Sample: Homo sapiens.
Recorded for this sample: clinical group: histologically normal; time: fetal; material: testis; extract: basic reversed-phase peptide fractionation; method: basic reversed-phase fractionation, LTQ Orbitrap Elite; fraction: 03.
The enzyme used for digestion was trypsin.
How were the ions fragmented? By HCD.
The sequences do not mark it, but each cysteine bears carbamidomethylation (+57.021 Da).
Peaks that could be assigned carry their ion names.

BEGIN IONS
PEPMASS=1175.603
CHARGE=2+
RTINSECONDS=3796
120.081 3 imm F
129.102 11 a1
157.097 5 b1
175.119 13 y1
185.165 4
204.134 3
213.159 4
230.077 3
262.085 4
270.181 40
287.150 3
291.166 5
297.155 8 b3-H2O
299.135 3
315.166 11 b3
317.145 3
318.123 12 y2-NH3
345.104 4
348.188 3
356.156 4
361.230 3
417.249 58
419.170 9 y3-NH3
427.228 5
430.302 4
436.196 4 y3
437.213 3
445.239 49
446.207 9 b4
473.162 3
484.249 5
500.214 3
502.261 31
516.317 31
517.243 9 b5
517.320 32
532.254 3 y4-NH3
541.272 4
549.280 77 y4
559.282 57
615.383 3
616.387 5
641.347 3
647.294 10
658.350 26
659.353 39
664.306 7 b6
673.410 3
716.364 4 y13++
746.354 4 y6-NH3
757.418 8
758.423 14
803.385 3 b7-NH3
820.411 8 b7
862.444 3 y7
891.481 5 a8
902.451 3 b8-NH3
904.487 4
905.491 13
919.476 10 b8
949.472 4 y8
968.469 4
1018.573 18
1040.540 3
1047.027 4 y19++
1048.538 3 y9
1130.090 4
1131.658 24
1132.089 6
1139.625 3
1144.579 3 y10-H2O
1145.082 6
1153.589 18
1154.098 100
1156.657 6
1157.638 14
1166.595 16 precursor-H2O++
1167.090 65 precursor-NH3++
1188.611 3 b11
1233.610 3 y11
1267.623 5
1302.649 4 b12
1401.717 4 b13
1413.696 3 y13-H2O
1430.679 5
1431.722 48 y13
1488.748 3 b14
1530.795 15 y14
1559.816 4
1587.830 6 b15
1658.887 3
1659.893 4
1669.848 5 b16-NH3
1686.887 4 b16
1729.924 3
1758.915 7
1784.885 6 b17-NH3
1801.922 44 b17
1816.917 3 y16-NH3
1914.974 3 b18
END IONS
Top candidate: [+43.0058]-LTGMAFRVPTANVSVVDLTCR
Chance of being right: 0.99
Modifications: carbamylation on the N-terminus | Monoisotopic mass: 2349.1933 Da | Bonds covered: 18 of 20 | Protein match: Glyceraldehyde-3-phosphate dehydrogenase (GAPDH, P04406) | Residues: 228-248 | Stretches of unproven order: P9-T10, T19-C20